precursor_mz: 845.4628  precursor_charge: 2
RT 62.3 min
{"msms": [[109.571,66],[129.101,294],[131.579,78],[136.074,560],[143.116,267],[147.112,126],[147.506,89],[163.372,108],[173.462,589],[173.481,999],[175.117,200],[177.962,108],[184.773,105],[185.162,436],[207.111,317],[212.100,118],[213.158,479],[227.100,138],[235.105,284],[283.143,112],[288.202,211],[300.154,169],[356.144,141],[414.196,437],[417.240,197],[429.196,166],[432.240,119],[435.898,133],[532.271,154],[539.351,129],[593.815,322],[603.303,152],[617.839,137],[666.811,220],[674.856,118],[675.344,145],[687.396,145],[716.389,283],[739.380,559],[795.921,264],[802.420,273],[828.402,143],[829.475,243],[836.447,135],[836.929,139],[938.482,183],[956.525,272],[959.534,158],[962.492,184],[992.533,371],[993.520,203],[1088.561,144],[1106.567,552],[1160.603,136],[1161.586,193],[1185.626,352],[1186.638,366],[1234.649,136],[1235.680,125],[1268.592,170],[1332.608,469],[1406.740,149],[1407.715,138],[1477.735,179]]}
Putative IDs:
* VLAGDKNYILADELR, probability 0.99
Modifications: none; Elemental formula: C75H124N20O24; Intensity explained: 43%; Order not fixed by the main ion series: none
Matched peaks:
136.07	imm(Y)
175.12	y(1)
185.16	a(2)
213.16	b(2)
288.20	y(2)
300.15	int(LAD)
417.24	y(3)
429.20	int(LADE)
532.27	y(4)
603.30	y(5)
617.84	y(10)²⁺
675.34	y(11)²⁺
716.39	y(6)
739.38	y(13)²⁺
795.92	y(14)²⁺
829.48	y(7)
836.45	parent-H2O²⁺
836.93	parent-NH3²⁺
956.53	b(9)-H2O
992.53	y(8)
1088.56	y(9)-H2O
1106.57	y(9)
1234.65	y(10)
1406.74	y(12)
1477.74	y(13)

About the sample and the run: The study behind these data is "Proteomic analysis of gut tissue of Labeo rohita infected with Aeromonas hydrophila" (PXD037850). The specimen is from Labeo rohita. Recorded for this sample: material: intestine tissue; treatment: vehicle (PBS injection); time: 48 hours post infection. Enzyme used for proteolysis: trypsin. Fragmentation by HCD; spectra measured on Orbitrap Fusion.